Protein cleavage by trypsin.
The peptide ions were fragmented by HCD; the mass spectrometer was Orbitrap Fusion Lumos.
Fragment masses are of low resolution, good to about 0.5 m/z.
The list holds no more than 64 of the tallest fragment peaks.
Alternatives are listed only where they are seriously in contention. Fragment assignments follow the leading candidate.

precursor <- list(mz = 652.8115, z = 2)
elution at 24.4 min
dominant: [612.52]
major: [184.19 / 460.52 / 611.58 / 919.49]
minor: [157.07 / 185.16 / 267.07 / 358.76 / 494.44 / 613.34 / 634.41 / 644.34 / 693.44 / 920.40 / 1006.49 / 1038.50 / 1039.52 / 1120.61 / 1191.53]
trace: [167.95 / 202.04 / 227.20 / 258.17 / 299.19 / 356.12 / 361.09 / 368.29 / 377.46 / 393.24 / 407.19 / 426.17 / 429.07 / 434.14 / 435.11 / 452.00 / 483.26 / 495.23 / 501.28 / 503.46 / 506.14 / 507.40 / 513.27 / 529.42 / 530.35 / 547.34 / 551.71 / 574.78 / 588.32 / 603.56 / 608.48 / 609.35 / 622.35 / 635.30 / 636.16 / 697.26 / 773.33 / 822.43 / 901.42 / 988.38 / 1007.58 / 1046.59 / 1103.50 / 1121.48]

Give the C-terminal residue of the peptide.
Lysine, symbol K.

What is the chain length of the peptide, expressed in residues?
It contains 12 residues.

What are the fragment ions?
y3 +MEK 407.19 | y4 +S 494.44 | y5 +Q 622.35 | y6 +A 693.44 | y7 +E 822.43 | y8 +P 919.49 | y8^2 460.52 | y9 +S 1006.49 | y10 +N 1120.61 | y11 +A 1191.53 | b2 +LA 185.16 | b3 +N 299.19 | b5 +SP 483.26 | b6 +E 612.52 | y2-H2O 258.17 | y8-H2O 901.42 | y10-NH3 1103.50 | b4-H2O 368.29 | a2 157.07 | b6 M+1 613.34 | y8 M+1 920.40 | y9 M+1 1007.58 | y10 M+1 1121.48

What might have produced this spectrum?
LANSPEAQSMEK (99%)